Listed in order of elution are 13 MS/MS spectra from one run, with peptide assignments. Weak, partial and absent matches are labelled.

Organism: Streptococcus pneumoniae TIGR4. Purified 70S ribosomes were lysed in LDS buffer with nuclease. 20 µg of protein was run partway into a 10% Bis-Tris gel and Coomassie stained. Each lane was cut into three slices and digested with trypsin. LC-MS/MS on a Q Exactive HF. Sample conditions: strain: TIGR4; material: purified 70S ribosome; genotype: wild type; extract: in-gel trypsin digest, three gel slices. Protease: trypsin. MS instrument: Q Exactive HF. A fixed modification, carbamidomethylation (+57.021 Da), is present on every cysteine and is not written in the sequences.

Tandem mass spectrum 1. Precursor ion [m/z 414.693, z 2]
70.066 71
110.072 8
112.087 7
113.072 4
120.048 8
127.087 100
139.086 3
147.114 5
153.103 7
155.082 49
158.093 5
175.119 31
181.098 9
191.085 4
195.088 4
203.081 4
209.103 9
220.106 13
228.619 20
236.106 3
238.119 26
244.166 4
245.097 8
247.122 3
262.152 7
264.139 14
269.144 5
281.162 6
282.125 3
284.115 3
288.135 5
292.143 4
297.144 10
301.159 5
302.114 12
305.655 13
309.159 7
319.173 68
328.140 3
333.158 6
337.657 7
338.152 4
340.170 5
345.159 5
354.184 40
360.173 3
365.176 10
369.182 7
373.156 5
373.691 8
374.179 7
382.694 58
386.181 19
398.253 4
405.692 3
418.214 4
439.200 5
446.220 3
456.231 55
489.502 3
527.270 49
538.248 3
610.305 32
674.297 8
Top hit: GPM(+15.99)AHGSR
Chance of being right: 0.99
Not ruled out: none close
Elemental formula: C32H53N13O11S
Bonds covered: 7 of 7
Identified fragments:
ion	m/z
y1 +R	175.119
y2 +S	262.152
y3 +G	319.173
y4 +H	456.231
y4 2+	228.619
y5 +A	527.270
y5 2+	264.139
y6 +M(+15.99)	674.297
y6 2+	337.657
y7 2+ +P	386.181
b2 +GP	155.082
b3 +M(+15.99)	302.114
b4 +A	373.156
y1-NH3	158.093
y3-H2O	301.159
y4-NH3	439.200
y4-NH3 2+	220.106
y6-CH4SO	610.305
y6-CH4SO 2+	305.655
y7-CH4SO 2+	354.184
b3-CH4SO	238.119
b4-CH4SO	309.159
a2	127.087
a4	345.159
precursor-CH4SO 2+	382.694
precursor-H2O 2+	405.692
int(HG)	195.088
int(AH)	209.103
int(PM(+15.99))	245.097
imm(P)	70.066
imm(H)	110.072
imm(R-NH3)	112.087

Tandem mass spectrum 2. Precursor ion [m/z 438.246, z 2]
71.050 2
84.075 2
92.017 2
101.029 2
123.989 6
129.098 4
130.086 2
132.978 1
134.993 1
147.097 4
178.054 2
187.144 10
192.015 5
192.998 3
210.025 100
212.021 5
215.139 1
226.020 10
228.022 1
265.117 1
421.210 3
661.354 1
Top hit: TIAEDAKK
Chance of being right: 0.60
Not ruled out: none close
Identified fragments:
ion	m/z
y6	661.354
b2 +TI	215.139
y1-NH3	130.086
a2	187.144

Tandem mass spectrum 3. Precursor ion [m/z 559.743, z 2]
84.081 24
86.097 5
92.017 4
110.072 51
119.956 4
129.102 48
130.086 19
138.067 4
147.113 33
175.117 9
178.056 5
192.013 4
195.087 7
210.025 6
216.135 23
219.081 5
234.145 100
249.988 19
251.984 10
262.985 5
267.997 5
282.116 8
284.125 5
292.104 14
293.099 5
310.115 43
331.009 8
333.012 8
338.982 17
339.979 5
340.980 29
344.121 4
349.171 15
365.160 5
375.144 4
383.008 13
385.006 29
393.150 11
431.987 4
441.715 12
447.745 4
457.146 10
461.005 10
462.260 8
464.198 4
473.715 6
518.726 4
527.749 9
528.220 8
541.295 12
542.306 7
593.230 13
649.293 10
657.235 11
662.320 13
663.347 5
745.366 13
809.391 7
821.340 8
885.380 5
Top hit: DGHM(+15.99)AEIDSK
Chance of being right: 0.99
Not ruled out: none close
Elemental formula: C44H71N13O19S
Bonds covered: 7 of 9
Identified fragments:
ion	m/z
y1 +K	147.113
y2 +S	234.145
y3 +D	349.171
y4 +I	462.260
y8 2+	473.715
b3 +DGH	310.115
b4 +M(+15.99)	457.146
b6 +AE	657.235
y1-H2O	129.102
y1-NH3	130.086
y2-H2O	216.135
b3-H2O	292.104
b4-CH4SO	393.150
b6-CH4SO	593.230
b8-CH4SO	821.340
a3	282.116
int(GH)	195.087
int(M(+15.99)A)	219.081
imm(K-NH3)	84.081
imm(L/I)	86.097
imm(H)	110.072

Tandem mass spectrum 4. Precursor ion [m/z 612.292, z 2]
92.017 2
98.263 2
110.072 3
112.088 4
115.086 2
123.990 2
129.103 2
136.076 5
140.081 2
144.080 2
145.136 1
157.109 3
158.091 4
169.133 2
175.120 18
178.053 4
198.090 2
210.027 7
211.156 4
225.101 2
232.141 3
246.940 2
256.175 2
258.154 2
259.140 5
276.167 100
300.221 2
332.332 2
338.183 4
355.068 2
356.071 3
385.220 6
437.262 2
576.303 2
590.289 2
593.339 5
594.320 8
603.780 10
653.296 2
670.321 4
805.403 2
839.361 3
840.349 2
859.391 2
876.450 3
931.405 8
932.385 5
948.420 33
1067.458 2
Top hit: RVEGNNYDTR
Chance of being right: 0.99
Not ruled out: none close
Elemental formula: C49H78N18O19
Bonds covered: 6 of 9
Identified fragments:
ion	m/z
y1 +R	175.120
y2 +T	276.167
y7	839.361
y9 +VE	1067.458
b2 +RV	256.175
b3 +E	385.220
b6 +GNN	670.321
b8 +YD	948.420
y1-H2O	157.109
y1-NH3	158.091
y2-H2O	258.154
y2-NH3	259.140
b6-NH3	653.296
b8-NH3	931.405
precursor-NH3 2+	603.780
imm(R-NH3)	112.088
imm(Y)	136.076

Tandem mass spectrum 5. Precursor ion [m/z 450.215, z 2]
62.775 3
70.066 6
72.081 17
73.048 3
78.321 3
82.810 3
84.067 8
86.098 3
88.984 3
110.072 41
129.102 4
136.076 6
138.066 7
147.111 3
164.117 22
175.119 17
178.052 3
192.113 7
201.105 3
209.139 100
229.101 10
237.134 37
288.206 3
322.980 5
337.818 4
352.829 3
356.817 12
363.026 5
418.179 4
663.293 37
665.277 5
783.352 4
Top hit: HVPMMER
Chance of being right: 0.55
Not ruled out: none close
Identified fragments:
ion	m/z
y1 +R	175.119
y5	663.293
b2 +HV	237.134
y3-NH3	418.179
a2	209.139
int(PM-CO)	201.105
int(PM)	229.101
imm(P)	70.066
imm(V)	72.081
imm(H)	110.072

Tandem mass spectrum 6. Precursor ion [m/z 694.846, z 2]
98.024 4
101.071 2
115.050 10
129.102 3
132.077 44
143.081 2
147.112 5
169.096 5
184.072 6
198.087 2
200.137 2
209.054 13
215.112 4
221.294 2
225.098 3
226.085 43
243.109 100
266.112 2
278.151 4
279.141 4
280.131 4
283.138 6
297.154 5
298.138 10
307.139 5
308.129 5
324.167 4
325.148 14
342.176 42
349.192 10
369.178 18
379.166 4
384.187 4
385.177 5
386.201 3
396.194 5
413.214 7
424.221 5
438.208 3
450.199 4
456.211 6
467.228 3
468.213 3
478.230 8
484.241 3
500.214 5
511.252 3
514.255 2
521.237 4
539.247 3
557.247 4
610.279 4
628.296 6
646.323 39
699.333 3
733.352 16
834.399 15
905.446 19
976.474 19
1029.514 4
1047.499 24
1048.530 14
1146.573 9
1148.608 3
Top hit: NQVAAATSPAEAMK
Chance of being right: 0.99
Not ruled out: none close
Elemental formula: C57H97N17O21S
Bonds covered: 11 of 13
Identified fragments:
ion	m/z
y1 +K	147.112
y2 +M	278.151
y3 +A	349.192
y4 +E	478.230
y6 +PA	646.323
y7 +S	733.352
y8 +T	834.399
y9 +A	905.446
y10 +A	976.474
y11 +A	1047.499
y12 +V	1146.573
b2 +NQ	243.109
b3 +V	342.176
b4 +A	413.214
y1-H2O	129.102
y11-H2O	1029.514
b2-H2O	225.098
b2-NH3	226.085
b3-H2O	324.167
b3-NH3	325.148
b4-NH3	396.194
b5-NH3	467.228
a2	215.112
int(AA)	143.081
int(PA)	169.096
int(PAE-H2O)	280.131
int(PAE)	298.138
int(PAEA)	369.178
int(PAEAM)	500.214
imm(Q)	101.071

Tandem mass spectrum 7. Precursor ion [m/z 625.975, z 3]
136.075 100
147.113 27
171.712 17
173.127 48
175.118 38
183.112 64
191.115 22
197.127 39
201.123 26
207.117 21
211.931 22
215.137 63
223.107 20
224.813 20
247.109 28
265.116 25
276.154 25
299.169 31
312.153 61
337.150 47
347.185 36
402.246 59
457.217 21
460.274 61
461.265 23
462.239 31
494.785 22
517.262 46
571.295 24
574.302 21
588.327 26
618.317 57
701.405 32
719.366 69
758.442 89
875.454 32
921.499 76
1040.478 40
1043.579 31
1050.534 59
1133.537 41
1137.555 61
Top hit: ELSYLHEEGVTTDNLR
Chance of being right: 0.90
Not ruled out: none close
Elemental formula: C80H126N22O30
Bonds covered: 6 of 15
Identified fragments:
ion	m/z
y1 +R	175.118
y3 +NL	402.246
y5 +TD	618.317
y6 +T	719.366
y8 +GV	875.454
y10 +EE	1133.537
b3-H2O	312.153
a2	215.137
imm(Y)	136.075

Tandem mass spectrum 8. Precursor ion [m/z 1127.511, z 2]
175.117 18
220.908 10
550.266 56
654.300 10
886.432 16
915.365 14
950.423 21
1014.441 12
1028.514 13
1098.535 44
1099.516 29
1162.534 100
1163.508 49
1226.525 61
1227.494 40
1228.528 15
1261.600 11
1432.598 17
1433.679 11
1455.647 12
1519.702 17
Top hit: LSLDNQSGNVPDVM(+15.99)M(+15.99)APYDR
Chance of being right: 0.90
Not ruled out: none close
Elemental formula: C93H148N26O35S2
Bonds covered: 5 of 19
Identified fragments:
ion	m/z
y1 +R	175.117
y4 +PYD	550.266
y7 +M(+15.99)M(+15.99)A	915.365
y8 +V	1014.441
y10 +PD	1226.525
b10	1028.514
y11-CH4SO	1261.600
b6-NH3	654.300

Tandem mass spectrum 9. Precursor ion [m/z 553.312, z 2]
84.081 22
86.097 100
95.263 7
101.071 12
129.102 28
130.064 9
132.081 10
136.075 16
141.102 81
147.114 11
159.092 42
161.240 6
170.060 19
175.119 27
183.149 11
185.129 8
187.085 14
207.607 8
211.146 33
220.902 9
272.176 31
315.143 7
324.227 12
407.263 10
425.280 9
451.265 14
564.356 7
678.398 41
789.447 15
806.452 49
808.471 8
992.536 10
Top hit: IWQNLYLR
Chance of being right: 0.99
Not ruled out: none close
Elemental formula: C53H80N14O12
Bonds covered: 6 of 7
Identified fragments:
ion	m/z
y1 +R	175.119
y3 +YL	451.265
y4 +L	564.356
y5 +N	678.398
y6 +Q	806.452
y7 +W	992.536
a2	272.176
imm(L/I)	86.097
imm(Q)	101.071
imm(Y)	136.075
imm(W)	159.092

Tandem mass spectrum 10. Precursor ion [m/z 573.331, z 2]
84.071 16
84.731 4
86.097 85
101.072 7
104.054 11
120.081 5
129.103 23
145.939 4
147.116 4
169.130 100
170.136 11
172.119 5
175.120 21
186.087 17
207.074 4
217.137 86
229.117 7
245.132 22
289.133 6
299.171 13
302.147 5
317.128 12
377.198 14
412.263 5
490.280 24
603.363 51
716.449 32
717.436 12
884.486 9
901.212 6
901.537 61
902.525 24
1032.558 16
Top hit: IMGQILLAMR
Chance of being right: 0.99
Not ruled out: none close
Elemental formula: C50H92N14O12S2
Bonds covered: 8 of 9
Identified fragments:
ion	m/z
y1 +R	175.120
y3 +AM	377.198
y4 +L	490.280
y5 +L	603.363
y6 +I	716.449
y8 +GQ	901.537
y9 +M	1032.558
b2 +IM	245.132
b3 +G	302.147
y2-NH3	289.133
y8-NH3	884.486
a2	217.137
int(GQ)	186.087
int(GQI)	299.171
int(MGQ)	317.128
imm(L/I)	86.097
imm(Q)	101.072
imm(M)	104.054

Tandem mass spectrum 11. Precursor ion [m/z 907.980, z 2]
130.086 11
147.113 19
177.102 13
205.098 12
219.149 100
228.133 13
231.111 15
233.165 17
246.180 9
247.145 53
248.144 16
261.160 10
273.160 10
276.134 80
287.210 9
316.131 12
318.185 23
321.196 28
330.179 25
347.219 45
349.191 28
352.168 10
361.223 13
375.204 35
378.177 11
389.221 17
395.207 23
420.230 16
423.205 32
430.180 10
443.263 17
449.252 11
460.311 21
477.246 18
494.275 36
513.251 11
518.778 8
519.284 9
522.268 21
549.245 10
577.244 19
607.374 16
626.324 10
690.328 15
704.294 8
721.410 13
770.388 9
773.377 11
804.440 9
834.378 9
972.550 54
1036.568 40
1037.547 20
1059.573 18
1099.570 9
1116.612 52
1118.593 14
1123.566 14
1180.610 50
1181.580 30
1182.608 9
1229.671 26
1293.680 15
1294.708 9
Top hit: FVAGFIGSPAM(+15.99)NFITVK
Chance of being right: 0.99
Not ruled out: none close
Elemental formula: C86H131N19O22S
Bonds covered: 12 of 16
Identified fragments:
ion	m/z
y1 +K	147.113
y2 +V	246.180
y4 +IT	460.311
y5 +F	607.374
y6 +N	721.410
y9 +PAM(+15.99)	1036.568
y9 2+	518.778
y10 +S	1123.566
y11 +G	1180.610
y12 +I	1293.680
b2 +FV	247.145
b3 +A	318.185
b4 +G	375.204
b5 +F	522.268
y1-NH3	130.086
y9-CH4SO	972.550
a2	219.149
a5	494.275
int(VAG)	228.133
int(AGF)	276.134
int(PAM(+15.99))	316.131
int(AGFI)	389.221
int(PAM(+15.99)NF)	577.244
int(PAM(+15.99)NFI)	690.328
y9 2+ isotope	519.284

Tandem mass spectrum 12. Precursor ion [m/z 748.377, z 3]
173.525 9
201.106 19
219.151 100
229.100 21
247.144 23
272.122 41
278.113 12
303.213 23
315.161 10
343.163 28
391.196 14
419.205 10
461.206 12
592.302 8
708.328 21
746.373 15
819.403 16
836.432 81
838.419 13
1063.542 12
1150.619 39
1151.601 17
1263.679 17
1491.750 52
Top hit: FVGDVAYPMISNLPFSSDRK
Chance of being right: 0.90
Not ruled out: none close
Elemental formula: C102H155N25O30S
Bonds covered: 7 of 19
Identified fragments:
ion	m/z
y2 +RK	303.213
y5 +SSD	592.302
y7 +PF	836.432
y9 +NL	1063.542
y11 +IS	1263.679
y13 +PM	1491.750
y13 2+	746.373
b2 +FV	247.144
y7-NH3	819.403
a2	219.151
int(PM-CO)	201.106
int(PM)	229.100
int(VGD)	272.122

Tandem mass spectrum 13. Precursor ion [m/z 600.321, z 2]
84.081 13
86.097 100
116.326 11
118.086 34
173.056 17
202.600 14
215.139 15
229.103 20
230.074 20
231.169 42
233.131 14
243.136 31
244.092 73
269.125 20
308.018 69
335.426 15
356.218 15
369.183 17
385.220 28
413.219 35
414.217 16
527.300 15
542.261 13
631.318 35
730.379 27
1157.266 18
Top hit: GDAAPMAIIELV
Chance of being right: 0.90
Not ruled out: none close
Elemental formula: C53H90N12O17S
Bonds covered: 4 of 11
Identified fragments:
ion	m/z
y1 +V	118.086
y2 +L	231.169
b2 +GD	173.056
b3 +A	244.092
int(IIE)	356.218
int(PMAI)	413.219
imm(L/I)	86.097